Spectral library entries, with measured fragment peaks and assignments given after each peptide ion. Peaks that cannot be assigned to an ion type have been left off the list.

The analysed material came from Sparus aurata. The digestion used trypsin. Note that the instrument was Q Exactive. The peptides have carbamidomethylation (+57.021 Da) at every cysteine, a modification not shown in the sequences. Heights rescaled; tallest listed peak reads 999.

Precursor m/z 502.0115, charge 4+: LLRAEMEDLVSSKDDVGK
(147.112, 533) [y1] (186.123, 509) [y2-H2O]
(187.107, 629) [y2-NH3] (199.180, 398) [a2]
(204.133, 355) [y2] (303.201, 393) [y3]
(418.207, 293) [y8^2] (467.744, 275) [y9^2]
(470.272, 145) [internal LRAE] (533.255, 183) [y5]
(555.359, 224) [a5] (583.354, 731) [b5]
(714.393, 321) [b6] (748.381, 243) [y7]
(794.400, 379) [b14^2] (835.412, 999) [y8]
(934.481, 237) [y9] (958.462, 545) [b8]
How sure: secure, 99%